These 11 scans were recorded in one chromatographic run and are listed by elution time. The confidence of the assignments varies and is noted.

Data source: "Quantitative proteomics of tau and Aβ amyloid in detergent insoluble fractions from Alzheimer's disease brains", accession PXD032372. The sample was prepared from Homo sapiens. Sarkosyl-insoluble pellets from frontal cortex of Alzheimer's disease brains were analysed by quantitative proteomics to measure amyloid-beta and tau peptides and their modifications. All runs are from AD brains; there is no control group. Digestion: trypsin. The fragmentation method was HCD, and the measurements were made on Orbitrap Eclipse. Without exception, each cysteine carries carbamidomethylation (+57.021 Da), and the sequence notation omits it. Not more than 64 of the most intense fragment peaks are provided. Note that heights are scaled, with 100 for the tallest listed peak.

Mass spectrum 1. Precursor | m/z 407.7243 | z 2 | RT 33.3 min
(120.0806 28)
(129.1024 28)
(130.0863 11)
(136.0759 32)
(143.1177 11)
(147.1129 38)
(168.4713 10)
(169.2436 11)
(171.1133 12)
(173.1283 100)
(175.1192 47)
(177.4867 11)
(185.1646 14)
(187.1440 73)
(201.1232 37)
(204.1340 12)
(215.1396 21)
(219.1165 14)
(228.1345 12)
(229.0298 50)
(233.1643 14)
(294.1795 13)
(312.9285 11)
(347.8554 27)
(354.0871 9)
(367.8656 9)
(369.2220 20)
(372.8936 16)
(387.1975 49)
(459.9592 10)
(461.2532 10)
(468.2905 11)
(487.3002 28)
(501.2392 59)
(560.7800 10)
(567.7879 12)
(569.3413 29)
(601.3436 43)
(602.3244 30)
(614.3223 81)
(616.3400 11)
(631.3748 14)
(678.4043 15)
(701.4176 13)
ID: SLINPDR [weak, 60%]
Explained peaks:
(120.0806 28) n/a
(129.1024 28) n/a
(130.0863 11) n/a
(136.0759 32) n/a
(143.1177 11) n/a
(147.1129 38) n/a
(168.4713 10) n/a
(169.2436 11) n/a
(171.1133 12) n/a
(173.1283 100) a2
(175.1192 47) y1
(177.4867 11) n/a
(185.1646 14) n/a
(187.1440 73) n/a
(201.1232 37) b2
(204.1340 12) n/a
(215.1396 21) n/a
(219.1165 14) n/a
(228.1345 12) n/a
(229.0298 50) n/a
(233.1643 14) n/a
(294.1795 13) n/a
(312.9285 11) n/a
(347.8554 27) n/a
(354.0871 9) n/a
(367.8656 9) n/a
(369.2220 20) n/a
(372.8936 16) n/a
(387.1975 49) y3
(459.9592 10) n/a
(461.2532 10) n/a
(468.2905 11) n/a
(487.3002 28) n/a
(501.2392 59) y4
(560.7800 10) n/a
(567.7879 12) n/a
(569.3413 29) n/a
(601.3436 43) n/a
(602.3244 30) n/a
(614.3223 81) y5
(616.3400 11) n/a
(631.3748 14) n/a
(678.4043 15) n/a
(701.4176 13) n/a

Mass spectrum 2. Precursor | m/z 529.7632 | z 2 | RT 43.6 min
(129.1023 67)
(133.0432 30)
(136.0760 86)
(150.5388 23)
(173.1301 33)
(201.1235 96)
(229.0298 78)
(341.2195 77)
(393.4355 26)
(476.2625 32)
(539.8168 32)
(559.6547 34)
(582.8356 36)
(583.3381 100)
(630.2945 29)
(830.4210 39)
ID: DITVCEPPK [weak, 55%] / DLTVCEPPK [very weak, 20%]
The sequence fits with Ile and with Leu.
Explained peaks, taking the likeliest candidate:
(129.1023 67) y1-18
(133.0432 30) Imm-C(cam)
(136.0760 86) n/a
(150.5388 23) n/a
(173.1301 33) n/a
(201.1235 96) a2
(229.0298 78) n/a
(341.2195 77) y3
(393.4355 26) n/a
(476.2625 32) n/a
(539.8168 32) n/a
(559.6547 34) n/a
(582.8356 36) n/a
(583.3381 100) n/a
(630.2945 29) y5
(830.4210 39) y7

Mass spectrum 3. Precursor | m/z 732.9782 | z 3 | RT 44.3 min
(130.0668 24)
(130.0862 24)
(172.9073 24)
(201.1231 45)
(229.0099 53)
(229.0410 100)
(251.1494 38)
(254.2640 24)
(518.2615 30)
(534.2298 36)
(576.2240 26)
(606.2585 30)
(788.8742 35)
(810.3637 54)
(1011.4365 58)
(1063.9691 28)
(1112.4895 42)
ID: QDGHLWCSTTSNYEQDQK [weak, 60%]
Explained peaks:
(130.0668 24) n/a
(130.0862 24) y1-17
(172.9073 24) n/a
(201.1231 45) n/a
(229.0099 53) n/a
(229.0410 100) n/a
(251.1494 38) n/a
(254.2640 24) n/a
(518.2615 30) y4
(534.2298 36) b5-17
(576.2240 26) n/a
(606.2585 30) n/a
(788.8742 35) n/a
(810.3637 54) y6
(1011.4365 58) y8
(1063.9691 28) n/a
(1112.4895 42) y9

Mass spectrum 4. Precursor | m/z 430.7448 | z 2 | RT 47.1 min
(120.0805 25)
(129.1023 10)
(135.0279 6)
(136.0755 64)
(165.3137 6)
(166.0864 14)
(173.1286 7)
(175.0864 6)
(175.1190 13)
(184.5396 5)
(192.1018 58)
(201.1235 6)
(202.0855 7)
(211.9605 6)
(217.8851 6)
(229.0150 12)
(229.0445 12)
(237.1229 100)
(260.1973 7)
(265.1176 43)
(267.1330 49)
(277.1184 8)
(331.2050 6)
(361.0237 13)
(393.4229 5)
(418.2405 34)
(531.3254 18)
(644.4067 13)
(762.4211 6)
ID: ESLLSGVR [strong, 90%]
Elemental formula: C36H65N11O13
Precursor error: -1.5 ppm
Share of listed intensity explained: 15%
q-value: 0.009
Order taken from the database: E1-S2, G6-V7
Explained peaks:
(120.0805 25) n/a
(129.1023 10) n/a
(135.0279 6) n/a
(136.0755 64) n/a
(165.3137 6) n/a
(166.0864 14) n/a
(173.1286 7) n/a
(175.0864 6) n/a
(175.1190 13) y1
(184.5396 5) n/a
(192.1018 58) n/a
(201.1235 6) n/a
(202.0855 7) n/a
(211.9605 6) n/a
(217.8851 6) n/a
(229.0150 12) n/a
(229.0445 12) n/a
(237.1229 100) n/a
(260.1973 7) n/a
(265.1176 43) n/a
(267.1330 49) n/a
(277.1184 8) n/a
(331.2050 6) y3
(361.0237 13) n/a
(393.4229 5) n/a
(418.2405 34) y4
(531.3254 18) y5
(644.4067 13) y6
(762.4211 6) n/a

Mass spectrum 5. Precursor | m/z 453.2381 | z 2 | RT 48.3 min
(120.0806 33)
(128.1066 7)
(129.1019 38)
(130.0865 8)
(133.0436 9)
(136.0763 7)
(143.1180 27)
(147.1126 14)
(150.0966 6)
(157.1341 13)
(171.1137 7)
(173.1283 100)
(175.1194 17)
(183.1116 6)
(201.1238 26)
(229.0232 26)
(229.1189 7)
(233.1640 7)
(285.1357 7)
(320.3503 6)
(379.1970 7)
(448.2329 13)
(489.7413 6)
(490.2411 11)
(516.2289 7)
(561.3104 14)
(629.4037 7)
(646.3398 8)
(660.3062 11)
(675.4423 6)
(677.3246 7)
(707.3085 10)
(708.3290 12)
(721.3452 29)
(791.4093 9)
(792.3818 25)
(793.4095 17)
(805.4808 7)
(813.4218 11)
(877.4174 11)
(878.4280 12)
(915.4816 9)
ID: LACLLCR [strong, 90%]
Elemental formula: C37H68N12O10S2
Precursor error: -0.7 ppm
Share of listed intensity explained: 19%
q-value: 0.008
Order taken from the database: L5-C6
Explained peaks:
(120.0806 33) n/a
(128.1066 7) n/a
(129.1019 38) n/a
(130.0865 8) n/a
(133.0436 9) Imm-C(cam)
(136.0763 7) n/a
(143.1180 27) n/a
(147.1126 14) n/a
(150.0966 6) n/a
(157.1341 13) a2
(171.1137 7) n/a
(173.1283 100) n/a
(175.1194 17) y1
(183.1116 6) n/a
(201.1238 26) n/a
(229.0232 26) n/a
(229.1189 7) n/a
(233.1640 7) n/a
(285.1357 7) n/a
(320.3503 6) n/a
(379.1970 7) n/a
(448.2329 13) y3
(489.7413 6) n/a
(490.2411 11) n/a
(516.2289 7) n/a
(561.3104 14) y4
(629.4037 7) n/a
(646.3398 8) n/a
(660.3062 11) n/a
(675.4423 6) n/a
(677.3246 7) n/a
(707.3085 10) n/a
(708.3290 12) n/a
(721.3452 29) y5
(791.4093 9) n/a
(792.3818 25) y6
(793.4095 17) n/a
(805.4808 7) n/a
(813.4218 11) n/a
(877.4174 11) n/a
(878.4280 12) n/a
(915.4816 9) n/a

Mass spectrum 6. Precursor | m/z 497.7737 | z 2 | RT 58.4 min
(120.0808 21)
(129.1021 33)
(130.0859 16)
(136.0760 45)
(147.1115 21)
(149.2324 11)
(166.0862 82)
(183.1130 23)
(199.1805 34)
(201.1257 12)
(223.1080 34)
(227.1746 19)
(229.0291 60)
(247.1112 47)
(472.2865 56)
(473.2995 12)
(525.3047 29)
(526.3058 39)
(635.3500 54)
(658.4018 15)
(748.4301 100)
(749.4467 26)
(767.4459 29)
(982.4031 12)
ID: unidentified

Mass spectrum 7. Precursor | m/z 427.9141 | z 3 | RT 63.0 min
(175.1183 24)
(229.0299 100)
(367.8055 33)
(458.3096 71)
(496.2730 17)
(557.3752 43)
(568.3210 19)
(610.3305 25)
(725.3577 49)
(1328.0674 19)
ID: DNRPLEVGLLR [strong, 90%]
Elemental formula: C55H96N18O17
Precursor error: +0.3 ppm
Share of listed intensity explained: 51%
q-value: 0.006
Order taken from the database: D1-E6, G8-L10
Explained peaks:
(175.1183 24) y1
(229.0299 100) n/a
(367.8055 33) n/a
(458.3096 71) y4
(496.2730 17) int(PLEVG)
(557.3752 43) y5
(568.3210 19) n/a
(610.3305 25) n/a
(725.3577 49) b6
(1328.0674 19) n/a

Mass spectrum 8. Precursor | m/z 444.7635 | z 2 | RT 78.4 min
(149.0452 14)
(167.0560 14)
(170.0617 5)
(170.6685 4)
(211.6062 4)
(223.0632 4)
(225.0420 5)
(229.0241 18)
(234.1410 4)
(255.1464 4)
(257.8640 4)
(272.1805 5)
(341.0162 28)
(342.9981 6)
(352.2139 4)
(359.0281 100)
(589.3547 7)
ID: WLLELSK [weak, 60%]
Explained peaks:
(149.0452 14) n/a
(167.0560 14) n/a
(170.0617 5) n/a
(170.6685 4) n/a
(211.6062 4) n/a
(223.0632 4) n/a
(225.0420 5) n/a
(229.0241 18) n/a
(234.1410 4) y2
(255.1464 4) n/a
(257.8640 4) n/a
(272.1805 5) a2
(341.0162 28) n/a
(342.9981 6) n/a
(352.2139 4) n/a
(359.0281 100) n/a
(589.3547 7) y5

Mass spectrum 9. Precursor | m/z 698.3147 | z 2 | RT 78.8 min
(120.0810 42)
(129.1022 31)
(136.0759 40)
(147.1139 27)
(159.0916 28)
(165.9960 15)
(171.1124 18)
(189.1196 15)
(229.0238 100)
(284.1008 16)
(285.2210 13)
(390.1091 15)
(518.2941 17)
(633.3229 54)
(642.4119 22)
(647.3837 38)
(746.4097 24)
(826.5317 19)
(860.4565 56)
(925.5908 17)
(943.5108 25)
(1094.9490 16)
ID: none found

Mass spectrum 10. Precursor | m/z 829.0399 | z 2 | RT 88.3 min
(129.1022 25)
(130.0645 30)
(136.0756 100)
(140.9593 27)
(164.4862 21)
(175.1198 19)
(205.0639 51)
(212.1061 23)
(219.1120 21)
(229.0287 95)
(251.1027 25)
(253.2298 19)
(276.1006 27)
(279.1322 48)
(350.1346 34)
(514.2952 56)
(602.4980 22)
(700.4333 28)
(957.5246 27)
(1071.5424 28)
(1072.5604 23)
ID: not identified

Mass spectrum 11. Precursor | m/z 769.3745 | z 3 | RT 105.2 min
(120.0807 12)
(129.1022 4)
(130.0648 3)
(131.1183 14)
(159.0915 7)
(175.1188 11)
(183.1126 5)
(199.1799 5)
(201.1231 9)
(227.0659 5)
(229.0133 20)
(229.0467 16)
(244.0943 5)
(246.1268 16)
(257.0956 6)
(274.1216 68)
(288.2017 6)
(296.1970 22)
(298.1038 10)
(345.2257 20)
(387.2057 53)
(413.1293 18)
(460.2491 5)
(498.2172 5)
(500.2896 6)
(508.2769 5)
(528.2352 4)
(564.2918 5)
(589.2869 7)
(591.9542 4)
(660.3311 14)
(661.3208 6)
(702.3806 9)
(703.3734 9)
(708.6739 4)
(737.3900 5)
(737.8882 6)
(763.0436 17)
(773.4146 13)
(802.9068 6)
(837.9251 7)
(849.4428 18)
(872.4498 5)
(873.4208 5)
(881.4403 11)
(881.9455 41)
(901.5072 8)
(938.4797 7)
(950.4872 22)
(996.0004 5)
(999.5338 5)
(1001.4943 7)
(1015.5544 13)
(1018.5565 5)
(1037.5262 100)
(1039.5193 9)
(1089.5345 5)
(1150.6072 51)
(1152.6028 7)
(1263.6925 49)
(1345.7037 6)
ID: HPGM[Oxidation]ADYIPVAVEHAIEPDTK [weak, 40%]
Explained peaks:
(120.0807 12) n/a
(129.1022 4) y1-18
(130.0648 3) n/a
(131.1183 14) n/a
(159.0915 7) n/a
(175.1188 11) n/a
(183.1126 5) n/a
(199.1799 5) n/a
(201.1231 9) n/a
(227.0659 5) n/a
(229.0133 20) n/a
(229.0467 16) n/a
(244.0943 5) n/a
(246.1268 16) n/a
(257.0956 6) n/a
(274.1216 68) n/a
(288.2017 6) n/a
(296.1970 22) n/a
(298.1038 10) n/a
(345.2257 20) n/a
(387.2057 53) y7^2
(413.1293 18) n/a
(460.2491 5) y4
(498.2172 5) n/a
(500.2896 6) n/a
(508.2769 5) n/a
(528.2352 4) n/a
(564.2918 5) n/a
(589.2869 7) y5
(591.9542 4) n/a
(660.3311 14) n/a
(661.3208 6) n/a
(702.3806 9) y6
(703.3734 9) y13^2
(708.6739 4) n/a
(737.3900 5) n/a
(737.8882 6) n/a
(763.0436 17) n/a
(773.4146 13) y7
(802.9068 6) n/a
(837.9251 7) n/a
(849.4428 18) n/a
(872.4498 5) n/a
(873.4208 5) n/a
(881.4403 11) n/a
(881.9455 41) n/a
(901.5072 8) n/a
(938.4797 7) n/a
(950.4872 22) n/a
(996.0004 5) n/a
(999.5338 5) n/a
(1001.4943 7) n/a
(1015.5544 13) n/a
(1018.5565 5) n/a
(1037.5262 100) n/a
(1039.5193 9) y9
(1089.5345 5) n/a
(1150.6072 51) n/a
(1152.6028 7) n/a
(1263.6925 49) n/a
(1345.7037 6) n/a